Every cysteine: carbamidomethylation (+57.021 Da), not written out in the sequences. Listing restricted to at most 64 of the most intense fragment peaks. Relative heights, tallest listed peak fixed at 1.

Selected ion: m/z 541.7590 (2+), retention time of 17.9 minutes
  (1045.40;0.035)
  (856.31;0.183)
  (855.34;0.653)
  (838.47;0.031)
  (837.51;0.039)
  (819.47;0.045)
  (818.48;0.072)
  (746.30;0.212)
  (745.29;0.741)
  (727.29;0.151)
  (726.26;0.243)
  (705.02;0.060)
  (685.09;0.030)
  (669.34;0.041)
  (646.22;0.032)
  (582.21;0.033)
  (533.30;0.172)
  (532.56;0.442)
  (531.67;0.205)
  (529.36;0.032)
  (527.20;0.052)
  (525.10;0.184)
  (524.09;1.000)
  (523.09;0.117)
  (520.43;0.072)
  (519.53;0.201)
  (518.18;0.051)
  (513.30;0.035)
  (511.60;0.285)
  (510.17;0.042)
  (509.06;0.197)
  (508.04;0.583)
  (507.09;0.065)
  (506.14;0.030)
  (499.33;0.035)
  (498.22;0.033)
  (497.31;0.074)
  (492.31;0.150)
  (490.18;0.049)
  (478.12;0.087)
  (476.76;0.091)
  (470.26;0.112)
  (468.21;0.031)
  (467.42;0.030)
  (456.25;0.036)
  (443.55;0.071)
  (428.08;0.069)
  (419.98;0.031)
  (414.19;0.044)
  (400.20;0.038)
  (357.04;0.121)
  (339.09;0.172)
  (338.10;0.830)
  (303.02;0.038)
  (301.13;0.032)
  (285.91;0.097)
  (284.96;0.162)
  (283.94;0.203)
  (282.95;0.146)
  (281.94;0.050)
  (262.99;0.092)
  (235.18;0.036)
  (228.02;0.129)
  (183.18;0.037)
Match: VKEGSEDYR
Estimated confidence: 0.99
Lower-ranked matches: none found
Molecular formula: C45H71N13O18
Precursor error: -0.5 ppm
Share of listed intensity explained: 41%
Backbone bonds with an ion: 6 of 8
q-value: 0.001
Precursor neutral mass: 1081.503 Da
Order taken from the database: E6-D7, Y8-R9
Identified fragments: b2 at 228.02; y2 at 338.10; b3 at 357.04; b4 at 414.19; y7²⁺ at 428.08; y8²⁺ at 492.31; parent-H2O²⁺ at 532.56; y4 at 582.21; y5 at 669.34; y6 at 726.26; b7 at 745.29; b7 13C at 746.30; y7 at 855.34; y7 13C at 856.31

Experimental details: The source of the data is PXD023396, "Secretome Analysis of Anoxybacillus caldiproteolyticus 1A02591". Sampled organism(s): Thermaerobacillus caldiproteolyticus. Experimental condition: strain: 1A02591; material: culture supernatant (secretome); medium: casein medium (0.3% casein, 0.2% yeast extract, artificial seawater, pH 7.5); time: 12 h growth at 55°C; extract: TCA/acetone precipitated proteins, trypsin digest; genome: JAEILW000000000. Digested with trypsin. The mass spectrometer used was LTQ Orbitrap Elite, with CID as the fragmentation method. Expect fragment mass errors of up to 0.5 m/z.